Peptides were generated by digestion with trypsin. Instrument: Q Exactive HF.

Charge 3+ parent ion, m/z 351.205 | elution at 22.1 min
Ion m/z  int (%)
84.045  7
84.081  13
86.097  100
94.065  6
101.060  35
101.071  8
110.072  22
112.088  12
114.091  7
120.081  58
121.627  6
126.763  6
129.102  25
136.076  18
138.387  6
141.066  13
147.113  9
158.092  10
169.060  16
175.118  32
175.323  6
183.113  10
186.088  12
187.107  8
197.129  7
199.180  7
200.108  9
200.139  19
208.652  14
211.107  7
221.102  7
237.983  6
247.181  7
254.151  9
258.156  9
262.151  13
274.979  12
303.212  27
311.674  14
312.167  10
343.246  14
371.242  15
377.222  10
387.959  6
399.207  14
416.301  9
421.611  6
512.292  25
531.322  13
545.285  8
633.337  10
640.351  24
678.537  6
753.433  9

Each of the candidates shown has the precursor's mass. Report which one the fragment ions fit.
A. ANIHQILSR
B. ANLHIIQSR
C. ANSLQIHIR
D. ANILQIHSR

Select D (ANILQIHSR). Matched b and y ions by option: 5 for A, 5 for B, 2 for C and 9 for D.

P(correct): 0.99
Assignments: 86.097 imm L/I, 175.118 y1, 512.292 y4, 640.351 y5, 110.072 imm H, 169.060 b2-NH3, 311.674 y5-H2O 2+, 399.207 y3, 262.151 y2, 112.088 imm R-NH3, 186.088 b2, 158.092 a2, 312.167 y5-NH3 2+, 377.222 y6 2+, 200.108 y3 2+, 753.433 y6, 101.071 imm Q, 84.045 imm Q-NH3